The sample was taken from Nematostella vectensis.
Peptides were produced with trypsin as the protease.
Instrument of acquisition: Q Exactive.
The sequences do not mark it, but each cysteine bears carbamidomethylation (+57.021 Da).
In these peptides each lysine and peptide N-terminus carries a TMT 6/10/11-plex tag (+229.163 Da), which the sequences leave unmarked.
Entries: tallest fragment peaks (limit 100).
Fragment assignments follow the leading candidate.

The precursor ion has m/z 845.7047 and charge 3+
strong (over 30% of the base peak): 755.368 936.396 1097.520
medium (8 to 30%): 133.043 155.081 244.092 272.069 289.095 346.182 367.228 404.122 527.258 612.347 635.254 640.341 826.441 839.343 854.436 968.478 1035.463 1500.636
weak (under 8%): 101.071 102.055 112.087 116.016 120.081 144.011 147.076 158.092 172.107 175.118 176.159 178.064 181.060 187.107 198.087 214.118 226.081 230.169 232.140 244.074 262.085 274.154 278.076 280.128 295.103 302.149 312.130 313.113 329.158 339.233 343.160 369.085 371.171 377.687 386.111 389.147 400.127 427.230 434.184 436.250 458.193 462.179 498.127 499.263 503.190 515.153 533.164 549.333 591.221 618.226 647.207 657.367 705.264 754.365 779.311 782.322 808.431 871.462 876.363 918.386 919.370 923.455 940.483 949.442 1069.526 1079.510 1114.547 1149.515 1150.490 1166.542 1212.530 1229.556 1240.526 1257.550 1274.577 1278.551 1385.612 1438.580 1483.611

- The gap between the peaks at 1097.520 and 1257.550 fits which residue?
  The residue matching the gap of 160.030 is cysteine (C) with carbamidomethylation, residue mass 160.031.

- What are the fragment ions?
  y1 = 175.118; y2 = 232.140; y3 = 346.182; y5 = 635.254; y6 = 782.322; y7 = 839.343; y8 = 936.396; y9 = 1035.463; y10 = 1150.490; y11 = 1278.551; y12 = 1438.580; b1 = 367.228; b2 = 527.258; b3 = 640.341; b4 = 755.368; b5 = 854.436; b6 = 968.478; b7 = 1097.520; b8 = 1257.550; b9 = 1385.612; b10 = 1500.636; y1-NH3 = 158.092; y3-NH3 = 329.158; y4-NH3 = 458.193; y5-NH3 = 618.226; y8-H2O = 918.386; y8-NH3 = 919.370; b7-H2O = 1079.510; b8-NH3 = 1240.526; b10-NH3 = 1483.611; a1 = 339.233; a2 = 499.263; a3 = 612.347; a5 = 826.441; a6 = 940.483; a7 = 1069.526; a8 = 1229.556; int PG = 155.081; int VN = 214.118; int NE-H2O = 226.081; int NE = 244.092; int CQ = 289.095; int PGF = 302.149; int VNE = 343.160; int NEC-H2O = 386.111; int CID = 389.147; int NEC = 404.122; int PGFC = 462.179; int VNEC = 503.190; int ECQD = 533.164; int PGFCE = 591.221; int PGFCEN = 705.264; imm(Q) = 101.071; imm(E) = 102.055; imm(R-NH3) = 112.087; imm(F) = 120.081; imm(C(cam)) = 133.043; tag ion = 230.169

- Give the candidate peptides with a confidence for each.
  HCIDVNECQDVPGFCENGR (firm)

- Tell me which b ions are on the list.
  b1, b2, b3, b4, b5, b6, b7, b8, b9 and b10.

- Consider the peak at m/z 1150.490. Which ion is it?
  The ion y10 accounts for m/z 1150.490: the last 10 residues (DVPGFCENGR), charge 1+.